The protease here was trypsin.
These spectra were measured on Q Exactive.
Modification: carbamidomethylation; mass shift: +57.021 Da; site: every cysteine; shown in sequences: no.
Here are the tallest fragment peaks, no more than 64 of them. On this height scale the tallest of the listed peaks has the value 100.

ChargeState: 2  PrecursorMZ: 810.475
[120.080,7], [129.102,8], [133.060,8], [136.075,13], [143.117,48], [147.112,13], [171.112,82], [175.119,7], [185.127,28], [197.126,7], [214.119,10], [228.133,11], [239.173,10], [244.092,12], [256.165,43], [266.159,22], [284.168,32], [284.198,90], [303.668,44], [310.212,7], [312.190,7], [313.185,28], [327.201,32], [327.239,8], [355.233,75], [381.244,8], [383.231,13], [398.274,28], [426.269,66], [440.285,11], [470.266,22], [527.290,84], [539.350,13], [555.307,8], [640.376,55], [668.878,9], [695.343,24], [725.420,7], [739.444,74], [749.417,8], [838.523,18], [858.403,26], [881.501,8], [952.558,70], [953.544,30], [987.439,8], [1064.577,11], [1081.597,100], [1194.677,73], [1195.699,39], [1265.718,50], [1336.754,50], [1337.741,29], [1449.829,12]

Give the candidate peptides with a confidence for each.
AVLAALENVVLGSVHK
Certainty: firm, 99%

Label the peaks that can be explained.
  147.112 y(1) +K
  284.168 y(2) +H
  470.266 y(4) +SV
  527.290 y(5) +G
  640.376 y(6) +L
  739.444 y(7) +V
  838.523 y(8) +V
  952.558 y(9) +N
  1081.597 y(10) +E
  1194.677 y(11) +L
  1265.718 y(12) +A
  1336.754 y(13) +A
  668.878 y(13)++
  1449.829 y(14) +L
  725.420 y(14)++
  171.112 b(2) +AV
  284.198 b(3) +L
  355.233 b(4) +A
  426.269 b(5) +A
  539.350 b(6) +L
  881.501 b(9) +ENV
  129.102 y(1)-H2O
  266.159 y(2)-H2O
  1064.577 y(10)-NH3
  143.117 a(2)
  327.239 a(4)
  398.274 a(5)
  185.127 int. LA
  214.119 int. NV
  244.092 int. EN
  256.165 int. LAA
  313.185 int. NVV

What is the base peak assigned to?
The m/z 1081.597 peak is y(10), meaning the last 10 residues (ENVVLGSVHK), charge 1+.